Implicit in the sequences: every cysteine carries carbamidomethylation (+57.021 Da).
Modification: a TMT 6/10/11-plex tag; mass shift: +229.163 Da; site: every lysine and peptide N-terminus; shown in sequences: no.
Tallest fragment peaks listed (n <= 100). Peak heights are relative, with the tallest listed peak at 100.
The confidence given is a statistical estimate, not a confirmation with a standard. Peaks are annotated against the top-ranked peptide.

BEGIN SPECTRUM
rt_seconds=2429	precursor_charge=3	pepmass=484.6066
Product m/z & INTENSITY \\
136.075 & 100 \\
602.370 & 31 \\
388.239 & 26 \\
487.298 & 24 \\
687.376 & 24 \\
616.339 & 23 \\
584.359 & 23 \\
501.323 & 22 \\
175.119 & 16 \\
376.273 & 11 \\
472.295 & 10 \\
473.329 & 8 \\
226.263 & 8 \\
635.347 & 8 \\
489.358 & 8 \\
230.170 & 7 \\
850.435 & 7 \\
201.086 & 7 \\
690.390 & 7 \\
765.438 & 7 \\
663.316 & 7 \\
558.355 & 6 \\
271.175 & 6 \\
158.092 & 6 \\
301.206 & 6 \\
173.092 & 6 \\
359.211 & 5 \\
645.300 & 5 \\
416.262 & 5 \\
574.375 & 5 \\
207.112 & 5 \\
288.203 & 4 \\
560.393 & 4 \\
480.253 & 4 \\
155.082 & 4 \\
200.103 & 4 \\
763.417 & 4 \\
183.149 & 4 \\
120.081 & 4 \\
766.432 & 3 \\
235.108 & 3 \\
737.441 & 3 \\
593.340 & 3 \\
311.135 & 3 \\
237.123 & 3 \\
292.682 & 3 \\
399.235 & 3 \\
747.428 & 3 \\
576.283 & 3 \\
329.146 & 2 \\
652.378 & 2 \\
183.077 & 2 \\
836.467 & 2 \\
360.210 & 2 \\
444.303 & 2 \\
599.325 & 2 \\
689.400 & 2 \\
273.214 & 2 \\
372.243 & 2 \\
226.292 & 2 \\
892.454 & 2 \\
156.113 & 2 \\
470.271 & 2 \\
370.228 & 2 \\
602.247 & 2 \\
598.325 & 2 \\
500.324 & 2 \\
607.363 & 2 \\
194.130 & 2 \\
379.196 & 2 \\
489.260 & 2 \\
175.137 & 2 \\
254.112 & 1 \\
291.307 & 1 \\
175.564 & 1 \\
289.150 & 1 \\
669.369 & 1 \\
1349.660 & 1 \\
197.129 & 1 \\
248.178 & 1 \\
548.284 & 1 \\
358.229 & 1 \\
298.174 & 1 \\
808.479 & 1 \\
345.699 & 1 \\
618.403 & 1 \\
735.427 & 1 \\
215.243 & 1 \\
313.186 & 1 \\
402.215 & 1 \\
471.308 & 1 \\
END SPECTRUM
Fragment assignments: 175.119 is y1; 288.203 is y2; 416.262 is y3; 487.298 is y4; 616.339 is y5; 687.376 is y6; 850.435 is y7; 301.206 is b1; 388.239 is b2; 501.323 is b3; 602.370 is b4; 765.438 is b5; 836.467 is b6; 158.092 is y1-17; 271.175 is y2-17; 399.235 is y3-17; 470.271 is y4-17; 598.325 is y5-18; 669.369 is y6-18; 370.228 is b2-18; 584.359 is b4-18; 747.428 is b5-18; 273.214 is a1; 473.329 is a3; 574.375 is a4; 737.441 is a5; 808.479 is a6; 173.092 is int. AE-28; 183.077 is int. AE-18; 200.103 is int. AQ; 201.086 is int. AE; 207.112 is int. YA-28; 235.108 is int. YA; 311.135 is int. EAQ-18; 313.186 is int. AQL; 329.146 is int. EAQ; 136.075 is imm. Y; 230.170 is cleaved tag
Rank 1: ASLTYAEAQLR, 99%
Precursor mass error: -0.2 ppm; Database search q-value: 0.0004; Observed mass: 1450.798 Da; Order not fixed by the main ion series: none

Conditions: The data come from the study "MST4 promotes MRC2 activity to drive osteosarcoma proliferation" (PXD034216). Sample from Homo sapiens. The sample: strain: SaOS-2; material: osteosarcoma cells; tmt mix: MST4 overexpression and empty vector control, three replicates each. Proteolysis was carried out with trypsin. Measured on Orbitrap Fusion (HCD).